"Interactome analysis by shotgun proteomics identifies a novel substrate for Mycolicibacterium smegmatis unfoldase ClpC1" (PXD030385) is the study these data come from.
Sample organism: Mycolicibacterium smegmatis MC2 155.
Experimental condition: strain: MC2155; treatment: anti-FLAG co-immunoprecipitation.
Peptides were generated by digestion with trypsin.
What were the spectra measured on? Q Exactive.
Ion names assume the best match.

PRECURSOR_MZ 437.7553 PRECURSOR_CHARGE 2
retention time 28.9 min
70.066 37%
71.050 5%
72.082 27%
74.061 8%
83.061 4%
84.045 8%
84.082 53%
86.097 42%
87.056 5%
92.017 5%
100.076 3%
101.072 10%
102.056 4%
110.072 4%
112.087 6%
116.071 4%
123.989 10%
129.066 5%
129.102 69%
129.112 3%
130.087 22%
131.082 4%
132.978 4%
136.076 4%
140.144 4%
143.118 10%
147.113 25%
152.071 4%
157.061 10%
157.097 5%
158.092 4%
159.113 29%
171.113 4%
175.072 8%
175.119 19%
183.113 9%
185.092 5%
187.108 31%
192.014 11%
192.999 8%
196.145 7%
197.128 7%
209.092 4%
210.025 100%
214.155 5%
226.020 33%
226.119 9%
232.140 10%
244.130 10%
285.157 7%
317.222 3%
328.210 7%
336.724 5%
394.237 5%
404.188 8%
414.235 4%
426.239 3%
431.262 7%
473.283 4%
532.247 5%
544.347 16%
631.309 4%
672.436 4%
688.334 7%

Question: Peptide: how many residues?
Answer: 8 amino acid residues.

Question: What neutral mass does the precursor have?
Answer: The neutral mass is 873.496 Da, from (m/z − 1.00728) × 2.

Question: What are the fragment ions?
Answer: [(147.113, "y1"), (317.222, "y3"), (431.262, "y4"), (544.347, "y5"), (672.436, "y6"), (336.724, "y6^2"), (394.237, "y7^2"), (129.102, "y1-H2O"), (130.087, "y1-NH3"), (414.235, "y4-NH3"), (328.210, "y6-NH3^2"), (426.239, "b4-H2O"), (175.072, "a2"), (84.082, "Imm-K-NH3"), (86.097, "Imm-L/I"), (87.056, "Imm-N")]

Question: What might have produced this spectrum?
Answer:
1) SDKLNGLK (prob. 99%)
Probable second peptide in the scan: SVGVQGDGR [z=2] - y1 175.119, b2 187.108, y2 232.140, b3 244.130, y4 404.188, y5 532.247, y7 688.334